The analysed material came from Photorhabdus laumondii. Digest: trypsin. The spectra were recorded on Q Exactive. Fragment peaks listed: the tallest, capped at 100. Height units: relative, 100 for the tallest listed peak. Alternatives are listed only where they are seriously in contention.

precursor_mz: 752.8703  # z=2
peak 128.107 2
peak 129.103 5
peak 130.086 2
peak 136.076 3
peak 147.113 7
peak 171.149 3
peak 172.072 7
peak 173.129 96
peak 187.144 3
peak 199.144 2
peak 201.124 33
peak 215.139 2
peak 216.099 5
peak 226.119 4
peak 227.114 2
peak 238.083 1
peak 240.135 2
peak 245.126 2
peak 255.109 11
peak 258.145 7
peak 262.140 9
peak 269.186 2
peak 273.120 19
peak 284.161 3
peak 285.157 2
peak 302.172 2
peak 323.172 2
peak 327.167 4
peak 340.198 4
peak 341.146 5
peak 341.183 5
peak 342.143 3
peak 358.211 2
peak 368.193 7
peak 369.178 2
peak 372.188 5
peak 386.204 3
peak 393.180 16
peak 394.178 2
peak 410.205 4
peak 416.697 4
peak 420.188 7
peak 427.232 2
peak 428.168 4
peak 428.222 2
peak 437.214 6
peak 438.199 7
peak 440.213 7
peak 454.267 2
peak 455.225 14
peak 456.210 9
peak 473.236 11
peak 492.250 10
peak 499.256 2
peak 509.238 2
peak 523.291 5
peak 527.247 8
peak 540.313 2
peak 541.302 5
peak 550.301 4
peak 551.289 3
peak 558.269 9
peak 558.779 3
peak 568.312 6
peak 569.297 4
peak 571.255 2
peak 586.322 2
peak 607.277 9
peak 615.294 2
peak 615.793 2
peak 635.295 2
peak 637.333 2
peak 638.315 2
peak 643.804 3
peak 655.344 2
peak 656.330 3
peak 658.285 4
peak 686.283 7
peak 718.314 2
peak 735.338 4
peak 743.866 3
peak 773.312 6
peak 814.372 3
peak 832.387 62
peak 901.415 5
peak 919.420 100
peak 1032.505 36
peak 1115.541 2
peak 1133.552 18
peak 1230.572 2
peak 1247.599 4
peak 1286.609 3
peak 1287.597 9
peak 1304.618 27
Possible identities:
* SIGNTISPQDVMDK (99%)
Modifications: none
Formula: C62H105N17O24S
Error: +1.4 ppm
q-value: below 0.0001
Neutral mass: 1503.726 Da
Fragment assignments:
- 919.420: y8
- 173.129: a2
- 832.387: y7
- 1032.505: y9
- 201.124: b2
- 1304.618: y12
- 273.120: int(GNT)
- 1133.552: y10
- 393.180: y3
- 455.225: b5-H2O
- 255.109: int(GNT-H2O)
- 473.236: b5
- 492.250: y4
- 262.140: y2
- 607.277: y5
- 1287.597: y12-NH3
- 456.210: b5-NH3
- 558.269: y10-H2O²⁺
- 258.145: b3
- 172.072: int(GN)
- 686.283: int(PQDVMD)
- 440.213: int(PQDV)
- 147.113: y1
- 568.312: b6-H2O
- 372.188: b4
- 341.146: int(PQD)
- 216.099: int(NT)
- 901.415: y8-H2O
- 129.103: y1-H2O
- 569.297: b6-NH3
- 1247.599: y11
- 226.119: int(PQ)
- 735.338: y6
- 416.697: y7²⁺
- 1286.609: y12-H2O
- 558.779: y10-H2O²⁺ M+1
- 643.804: y12-H2O²⁺
- 284.161: int(TIS-H2O)
- 386.204: int(IGNT)
- 187.144: int(TI-CO)
- 814.372: y7-H2O
- 656.330: b7-NH3
- 743.866: precursor-H2O²⁺
- 130.086: y1-NH3
- 615.793: y11-NH3²⁺
- 615.294: y11-H2O²⁺
- 571.255: int(PQDVM)
- 718.314: y6-NH3
- 655.344: b7-H2O
- 1230.572: y11-NH3
- 285.157: int(IGN)
- 215.139: int(TI)
- 586.322: b6
- 240.135: b3-H2O
- 302.172: int(TIS)
- 394.178: y3 M+1
- 1115.541: y10-H2O